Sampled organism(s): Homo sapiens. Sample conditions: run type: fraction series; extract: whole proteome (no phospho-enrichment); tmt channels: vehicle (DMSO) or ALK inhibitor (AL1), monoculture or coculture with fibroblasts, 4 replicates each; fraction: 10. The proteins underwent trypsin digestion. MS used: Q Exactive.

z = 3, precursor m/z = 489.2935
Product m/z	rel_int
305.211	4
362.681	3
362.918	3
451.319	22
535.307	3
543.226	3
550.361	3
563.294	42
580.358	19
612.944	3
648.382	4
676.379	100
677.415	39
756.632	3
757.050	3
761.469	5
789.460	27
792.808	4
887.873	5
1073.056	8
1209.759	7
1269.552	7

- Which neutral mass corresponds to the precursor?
  Evaluating 3 × (m/z − 1.00728) gives 1464.859 Da.

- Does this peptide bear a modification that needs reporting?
  Yes, a TMTpro tag on the N-terminus and a TMTpro tag on K7.

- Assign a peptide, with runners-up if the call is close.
  [TMTpro]-EELIPEK[TMTpro] (very likely)

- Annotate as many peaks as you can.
  * 451.319 = y1
* 580.358 = y2
* 677.415 = y3
* 563.294 = b2
* 676.379 = b3
* 789.460 = b4
* 535.307 = a2
* 648.382 = a3
* 761.469 = a4
* 305.211 = whole tag

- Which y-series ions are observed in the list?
  y1, y2 and y3.

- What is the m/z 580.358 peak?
  The m/z 580.358 peak is y2, meaning the last 2 residues (EK), charge 1+.

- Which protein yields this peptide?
  N-alpha-acetyltransferase 15, NatA auxiliary subunit (NAA15, Q9BXJ9), residues 640 to 646; it is shared, with other genes numbering 2.

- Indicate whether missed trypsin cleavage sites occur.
  It has none.